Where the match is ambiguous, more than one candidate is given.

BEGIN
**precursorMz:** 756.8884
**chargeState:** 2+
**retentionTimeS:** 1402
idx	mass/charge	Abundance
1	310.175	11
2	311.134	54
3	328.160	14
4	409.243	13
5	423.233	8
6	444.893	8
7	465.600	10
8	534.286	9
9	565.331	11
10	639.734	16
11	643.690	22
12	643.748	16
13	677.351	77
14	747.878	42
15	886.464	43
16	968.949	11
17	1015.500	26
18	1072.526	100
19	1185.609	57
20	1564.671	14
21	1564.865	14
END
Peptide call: QAQLGEGTYGVVYK (almost certain)
Mods: none; Error: +0.2 ppm; Neutral mass: 1511.762 Da
Peak annotations: 310.175 is y(2); 409.243 is y(3); 565.331 is y(5); 886.464 is y(8); 1015.500 is y(9); 1072.526 is y(10); 1185.609 is y(11); 328.160 is b(3); 311.134 is b(3)-NH3; 423.233 is b(4)-H2O; 747.878 is prec-H2O 2+

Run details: Derived from Spironucleus salmonicida. Sample details: extract: native anti-HA co-immunoprecipitation eluate. The peptides result from digestion with trypsin. These spectra were measured on Orbitrap Fusion Lumos.